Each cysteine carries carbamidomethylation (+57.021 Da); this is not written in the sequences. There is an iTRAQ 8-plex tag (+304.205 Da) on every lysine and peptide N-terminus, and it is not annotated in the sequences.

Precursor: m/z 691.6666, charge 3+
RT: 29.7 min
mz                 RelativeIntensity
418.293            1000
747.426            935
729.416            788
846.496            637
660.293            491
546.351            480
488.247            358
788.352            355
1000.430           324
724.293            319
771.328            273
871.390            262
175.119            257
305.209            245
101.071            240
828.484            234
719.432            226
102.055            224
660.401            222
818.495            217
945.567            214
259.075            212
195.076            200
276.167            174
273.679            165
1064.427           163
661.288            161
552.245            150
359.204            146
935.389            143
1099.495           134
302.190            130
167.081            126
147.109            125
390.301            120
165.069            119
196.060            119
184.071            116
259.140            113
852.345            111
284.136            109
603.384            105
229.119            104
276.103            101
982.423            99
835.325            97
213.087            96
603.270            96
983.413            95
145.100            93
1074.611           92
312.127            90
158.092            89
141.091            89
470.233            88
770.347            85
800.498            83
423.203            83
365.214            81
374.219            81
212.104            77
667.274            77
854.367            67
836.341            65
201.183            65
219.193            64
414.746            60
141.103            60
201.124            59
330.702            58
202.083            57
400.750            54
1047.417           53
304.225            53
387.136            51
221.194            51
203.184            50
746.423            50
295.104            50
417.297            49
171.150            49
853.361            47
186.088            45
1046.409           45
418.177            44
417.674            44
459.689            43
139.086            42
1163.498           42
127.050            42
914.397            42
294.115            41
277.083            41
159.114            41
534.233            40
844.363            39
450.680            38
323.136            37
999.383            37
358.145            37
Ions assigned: 175.119 = y1 +R, 276.167 = y2 +T, 423.203 = y3 +M[Oxidation], 212.104 = y3 2+, 552.245 = y4 +E, 667.274 = y5 +D, 724.293 = y6 +G, 852.345 = y7 +Q, 999.383 = y8 +M[Oxidation], 418.293 = b1 +I, 546.351 = b2 +Q, 603.384 = b3 +G, 660.401 = b4 +G, 747.426 = b5 +S, 846.496 = b6 +V, 945.567 = b7 +V, 1074.611 = b8 +E, 158.092 = y1-NH3, 259.140 = y2-NH3, 359.204 = y3-CH4SO, 488.247 = y4-CH4SO, 534.233 = y4-H2O, 603.270 = y5-CH4SO, 660.293 = y6-CH4SO, 788.352 = y7-CH4SO, 835.325 = y7-NH3, 417.674 = y7-H2O 2+, 935.389 = y8-CH4SO, 1064.427 = y9-CH4SO, 1163.498 = y10-CH4SO, 729.416 = b5-H2O, 828.484 = b6-H2O, 390.301 = a1, 719.432 = a5, 184.071 = internal GGS-H2O, 186.088 = internal QG, 201.124 = internal VE-CO, 202.083 = internal GGS, 229.119 = internal VE, 259.075 = internal EM[Oxidation]-H2O, 276.103 = internal M[Oxidation]Q, 277.083 = internal EM[Oxidation], 101.071 = imm(Q), 102.055 = imm(E), 418.177 = y7-H2O 2+ iso1
First choice: IQGGSVVEM[Oxidation]QGDEM[Oxidation]TR
Est. probability: 0.99
PTMs: oxidation on M9 and oxidation on M14; Formula: C76[13C]7H141N24[15N]O32S2; Calculated monoisotopic mass: 2071.9821 Da; Bond coverage: 15 of 15; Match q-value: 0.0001

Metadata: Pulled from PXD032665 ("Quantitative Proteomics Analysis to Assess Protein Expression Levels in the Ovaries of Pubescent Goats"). Organism(s): Capra hircus. Digest: trypsin. Data were collected on Q Exactive HF.